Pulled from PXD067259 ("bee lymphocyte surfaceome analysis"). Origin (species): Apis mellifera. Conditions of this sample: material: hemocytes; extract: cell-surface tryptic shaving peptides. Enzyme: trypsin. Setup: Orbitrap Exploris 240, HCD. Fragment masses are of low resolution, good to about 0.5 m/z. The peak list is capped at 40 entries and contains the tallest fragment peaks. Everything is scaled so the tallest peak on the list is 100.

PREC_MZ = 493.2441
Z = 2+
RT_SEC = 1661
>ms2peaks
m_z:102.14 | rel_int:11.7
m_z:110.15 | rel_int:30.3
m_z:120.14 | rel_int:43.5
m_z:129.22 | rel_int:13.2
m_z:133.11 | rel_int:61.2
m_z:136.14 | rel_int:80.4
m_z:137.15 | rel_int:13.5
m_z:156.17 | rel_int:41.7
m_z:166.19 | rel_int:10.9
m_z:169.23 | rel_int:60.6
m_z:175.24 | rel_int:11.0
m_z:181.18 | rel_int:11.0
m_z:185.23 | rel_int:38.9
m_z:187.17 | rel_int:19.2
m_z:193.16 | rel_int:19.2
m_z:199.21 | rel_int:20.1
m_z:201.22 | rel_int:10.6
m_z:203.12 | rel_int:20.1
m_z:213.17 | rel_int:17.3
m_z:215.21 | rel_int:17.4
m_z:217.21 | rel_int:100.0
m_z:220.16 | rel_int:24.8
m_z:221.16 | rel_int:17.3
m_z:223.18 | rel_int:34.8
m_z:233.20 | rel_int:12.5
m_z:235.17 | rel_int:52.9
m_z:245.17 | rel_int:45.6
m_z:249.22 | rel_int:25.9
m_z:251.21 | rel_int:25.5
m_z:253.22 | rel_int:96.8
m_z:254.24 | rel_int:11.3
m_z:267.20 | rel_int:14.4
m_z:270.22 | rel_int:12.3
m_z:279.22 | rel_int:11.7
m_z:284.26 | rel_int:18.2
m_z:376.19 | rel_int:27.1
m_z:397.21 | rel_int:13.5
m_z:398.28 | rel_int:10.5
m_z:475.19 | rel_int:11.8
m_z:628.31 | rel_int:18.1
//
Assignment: IMLPYDPH
Certainty: probable
Other possibilities: none
Modifications: none | Elemental formula: C46H68N10O12S | Theoretical neutral mass: 984.4739 Da | Share of listed intensity explained: 41% | Bond coverage: 4 of 7 | Protein match: 40S ribosomal protein S3 (551330, A0A7M7TFN6) | Residues: 190-197 | Species: Apis mellifera | Measured neutral mass: 984.474 Da | Cleavage: one end was not made by the enzyme
Labelled peaks:
immonium H 110.15
immonium Y 136.14
y1 156.17
a2 217.21
y2-H2O 235.17
b2 245.17
y2 253.22
y5 628.31